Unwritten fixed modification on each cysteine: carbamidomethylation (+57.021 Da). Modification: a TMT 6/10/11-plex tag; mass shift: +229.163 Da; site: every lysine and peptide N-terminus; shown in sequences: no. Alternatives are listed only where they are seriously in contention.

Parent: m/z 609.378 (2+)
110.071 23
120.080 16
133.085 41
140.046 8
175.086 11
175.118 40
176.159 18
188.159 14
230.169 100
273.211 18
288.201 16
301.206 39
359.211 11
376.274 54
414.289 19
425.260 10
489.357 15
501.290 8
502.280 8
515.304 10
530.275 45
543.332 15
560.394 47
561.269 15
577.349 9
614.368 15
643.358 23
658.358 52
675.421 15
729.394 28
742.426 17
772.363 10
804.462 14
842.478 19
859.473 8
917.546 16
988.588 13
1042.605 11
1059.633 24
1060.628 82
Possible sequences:
1) ALEDAIK (99%)
Mods: only the fixed ones
Elemental formula: C49[13C]8H98N10[15N]2O16
Bond coverage: 6 of 6
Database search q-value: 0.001
Protein match: Thioredoxin-like protein 1 (NEMVEDRAFT_v1g165919, A7S3A4)
Residues: 103-109
Taxon: Nematostella vectensis
Precursor neutral mass: 1216.741 Da
Peak annotations: [(230.169, "cleaved tag"), (273.211, "a1"), (301.206, "b1"), (376.274, "y1"), (414.289, "b2"), (489.357, "y2"), (543.332, "b3"), (560.394, "y3"), (658.358, "b4"), (675.421, "y4"), (729.394, "b5"), (804.462, "y5"), (842.478, "b6"), (917.546, "y6")]

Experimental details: Origin (species): Nematostella vectensis. The sample: material: decellularized mesoglea (extracellular matrix). Digestion enzyme: trypsin. Measurements were performed with Q Exactive as the instrument.